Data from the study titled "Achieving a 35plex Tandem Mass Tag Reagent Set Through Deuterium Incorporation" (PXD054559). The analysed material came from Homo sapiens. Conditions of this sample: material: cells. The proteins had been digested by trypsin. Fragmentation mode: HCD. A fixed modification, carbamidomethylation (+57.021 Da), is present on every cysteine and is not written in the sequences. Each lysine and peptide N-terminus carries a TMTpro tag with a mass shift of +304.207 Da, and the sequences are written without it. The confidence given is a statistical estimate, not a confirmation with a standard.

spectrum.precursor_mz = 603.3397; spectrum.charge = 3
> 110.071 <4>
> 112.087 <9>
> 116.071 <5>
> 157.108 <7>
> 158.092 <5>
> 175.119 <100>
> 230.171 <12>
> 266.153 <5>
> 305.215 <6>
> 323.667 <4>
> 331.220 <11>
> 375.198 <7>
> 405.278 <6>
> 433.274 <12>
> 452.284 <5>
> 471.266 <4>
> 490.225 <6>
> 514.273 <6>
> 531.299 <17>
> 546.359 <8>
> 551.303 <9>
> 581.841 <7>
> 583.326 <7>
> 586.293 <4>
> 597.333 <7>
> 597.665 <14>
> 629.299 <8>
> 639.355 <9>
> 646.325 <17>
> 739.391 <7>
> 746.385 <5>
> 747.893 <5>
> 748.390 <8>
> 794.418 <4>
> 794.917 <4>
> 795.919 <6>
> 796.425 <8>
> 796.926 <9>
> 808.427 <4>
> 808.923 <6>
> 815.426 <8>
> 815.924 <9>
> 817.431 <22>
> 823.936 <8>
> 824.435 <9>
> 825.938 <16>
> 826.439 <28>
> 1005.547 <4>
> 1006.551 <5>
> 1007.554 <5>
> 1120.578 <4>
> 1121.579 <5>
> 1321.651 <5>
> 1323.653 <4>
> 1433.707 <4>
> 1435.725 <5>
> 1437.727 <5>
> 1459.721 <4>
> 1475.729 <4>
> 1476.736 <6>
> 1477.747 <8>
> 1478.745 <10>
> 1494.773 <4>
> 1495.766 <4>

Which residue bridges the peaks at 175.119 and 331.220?
Gap of 156.101 observed, consistent with residue mass 156.101 for arginine (R).

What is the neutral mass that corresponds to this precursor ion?
Subtract 1.00728 from the m/z and multiply the result by 3: 1806.997 Da.

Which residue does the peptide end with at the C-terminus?
The residue is arginine (R).

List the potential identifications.
* FKYDDAERR 0.98

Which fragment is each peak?
y1 +R = 175.119, y2 +R = 331.220, y4 +AE = 531.299, y4++ = 266.153, y5 +D = 646.325, y5++ = 323.667, b1 +F = 452.284, b4++ +KYD = 581.841, b5++ +D = 639.355, b7++ +AE = 739.391, y1-H2O = 157.108, y1-NH3 = 158.092, y4-NH3 = 514.273, y5-NH3 = 629.299, parent-H2O+++ = 597.333, parent-NH3+++ = 597.665, imm(R-NH3) = 112.087, whole tag = 305.215